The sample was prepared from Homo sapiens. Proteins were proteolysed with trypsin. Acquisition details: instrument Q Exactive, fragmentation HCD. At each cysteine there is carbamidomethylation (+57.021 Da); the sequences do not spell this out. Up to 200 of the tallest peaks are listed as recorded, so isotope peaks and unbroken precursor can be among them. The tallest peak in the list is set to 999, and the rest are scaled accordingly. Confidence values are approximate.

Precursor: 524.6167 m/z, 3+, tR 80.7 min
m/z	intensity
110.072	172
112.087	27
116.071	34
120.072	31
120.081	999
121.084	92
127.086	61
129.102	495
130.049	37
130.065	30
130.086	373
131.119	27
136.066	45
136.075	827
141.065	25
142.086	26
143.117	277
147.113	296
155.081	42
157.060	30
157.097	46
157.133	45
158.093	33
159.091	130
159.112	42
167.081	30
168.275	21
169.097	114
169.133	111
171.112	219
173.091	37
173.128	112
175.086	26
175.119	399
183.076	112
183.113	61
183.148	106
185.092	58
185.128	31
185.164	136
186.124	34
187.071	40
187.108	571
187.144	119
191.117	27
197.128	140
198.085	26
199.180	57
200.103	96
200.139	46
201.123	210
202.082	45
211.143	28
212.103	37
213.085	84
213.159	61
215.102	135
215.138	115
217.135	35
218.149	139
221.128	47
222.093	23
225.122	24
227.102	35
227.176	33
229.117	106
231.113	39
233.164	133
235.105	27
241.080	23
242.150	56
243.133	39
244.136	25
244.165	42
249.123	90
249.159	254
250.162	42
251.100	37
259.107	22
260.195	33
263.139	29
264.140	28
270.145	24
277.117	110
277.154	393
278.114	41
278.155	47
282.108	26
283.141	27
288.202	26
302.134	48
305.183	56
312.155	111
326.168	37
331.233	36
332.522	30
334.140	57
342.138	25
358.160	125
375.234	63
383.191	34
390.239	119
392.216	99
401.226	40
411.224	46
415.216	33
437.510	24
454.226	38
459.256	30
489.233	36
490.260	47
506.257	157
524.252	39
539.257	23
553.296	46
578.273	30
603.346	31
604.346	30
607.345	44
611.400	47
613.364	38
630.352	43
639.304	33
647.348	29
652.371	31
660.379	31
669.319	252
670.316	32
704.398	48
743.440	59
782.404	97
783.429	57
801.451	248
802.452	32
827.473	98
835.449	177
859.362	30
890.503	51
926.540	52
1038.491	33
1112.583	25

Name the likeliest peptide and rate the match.
LYLVSDVLYNSSAK
Est. probability: 99%

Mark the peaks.
136.075 [immonium Y], 129.102 [y1-H2O], 277.154 [b2], 130.086 [y1-NH3], 147.113 [y1], 249.159 [a2], 669.319 [y6], 201.123 [y2-NH3], 506.257 [y5], 218.149 [y2], 390.239 [b3], 392.216 [y4], 782.404 [y7], 305.183 [y3], 302.134 [int VSD], 278.155 [b2 13C], 200.139 [y2-H2O], 250.162 [a2 13C], 489.233 [y5-NH3], 383.191 [y7-NH3++], 415.216 [int LVSD]